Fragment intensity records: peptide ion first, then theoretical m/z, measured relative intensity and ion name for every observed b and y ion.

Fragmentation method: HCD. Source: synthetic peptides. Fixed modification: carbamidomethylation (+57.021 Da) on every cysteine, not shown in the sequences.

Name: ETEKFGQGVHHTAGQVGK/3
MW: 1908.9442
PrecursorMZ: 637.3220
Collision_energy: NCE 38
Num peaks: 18
147.11 36 y(1)
204.13 100 y(2)
231.10 18 b(2)
303.20 35 y(3)
399.22 17 y(8)++
467.75 12 y(9)++
488.28 8 y(5)
559.32 22 y(6)
635.30 4 b(5)
638.33 19 y(13)++
660.37 45 y(7)
711.87 36 y(14)++
740.35 5 b(14)++
797.43 43 y(8)
804.38 15 b(15)++
840.43 5 y(16)++
934.49 16 y(9)
1113.53 12 b(10)

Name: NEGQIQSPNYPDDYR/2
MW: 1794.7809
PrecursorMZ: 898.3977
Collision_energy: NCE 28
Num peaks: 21
175.12 5 y(1)
244.09 32 b(2)
301.11 11 b(3)
338.18 39 y(2)
429.17 52 b(4)
453.21 8 y(3)
542.26 29 b(5)
665.29 79 y(5)
670.32 10 b(6)
757.35 12 b(7)
776.85 2 y(13)++
828.35 14 y(6)
841.38 2 y(14)++
942.40 6 y(7)
1039.45 100 y(8)
1126.48 78 y(9)
1131.51 9 b(10)
1254.54 51 y(10)
1367.62 28 y(11)
1495.68 2 y(12)
1552.70 4 y(13)

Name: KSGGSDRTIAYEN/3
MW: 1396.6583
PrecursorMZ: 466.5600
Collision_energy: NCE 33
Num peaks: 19
133.06 100 y(1)
137.08 3 b(3)++
216.13 4 b(2)
262.10 3 y(2)
273.16 1 b(3)
330.18 1 b(4)
344.67 1 b(7)++
395.20 5 b(8)++
451.74 18 b(9)++
487.26 61 b(10)++
532.24 1 b(6)
563.26 1 y(10)++
568.79 36 b(11)++
633.31 23 b(12)++
688.34 1 b(7)
789.38 1 b(8)
902.47 2 b(9)
973.51 8 b(10)
1136.57 2 b(11)

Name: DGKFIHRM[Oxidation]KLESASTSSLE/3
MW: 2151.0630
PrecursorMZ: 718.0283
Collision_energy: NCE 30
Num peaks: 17
148.06 100 y(1)
261.14 50 y(2)
301.15 6 b(3)
348.18 6 y(3)
448.22 15 b(4)
561.30 16 b(5)
686.36 24 b(11)++
698.36 10 b(6)
729.88 7 b(12)++
765.40 16 b(13)++
796.39 9 y(14)++
808.91 21 b(14)++
859.44 15 b(15)++
902.95 20 b(16)++
926.47 8 y(16)++
946.47 57 b(17)++
1003.01 14 b(18)++

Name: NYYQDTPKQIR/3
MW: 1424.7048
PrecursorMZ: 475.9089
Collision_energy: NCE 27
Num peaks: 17
175.12 3 y(1)
272.68 1 y(4)++
278.11 6 b(2)
288.20 2 y(2)
321.21 7 y(5)++
371.73 8 y(6)++
416.26 4 y(3)
429.25 9 y(7)++
441.18 1 b(3)
493.27 36 y(8)++
544.36 2 y(4)
574.81 100 y(9)++
641.41 13 y(5)
656.34 17 y(10)++
742.46 6 y(6)
857.48 13 y(7)
985.54 2 y(8)

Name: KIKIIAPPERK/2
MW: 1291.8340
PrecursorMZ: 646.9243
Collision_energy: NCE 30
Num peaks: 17
147.11 7 y(1)
242.19 24 b(2)
303.21 4 y(2)
370.28 18 b(3)
462.29 9 y(8)++
483.37 28 b(4)
526.33 65 y(9)++
573.87 7 b(10)++
582.88 36 y(10)++
596.45 25 b(5)
626.36 100 y(5)
667.49 43 b(6)
697.40 79 y(6)
810.48 99 y(7)
923.57 58 y(8)
1051.66 30 y(9)
1164.75 6 y(10)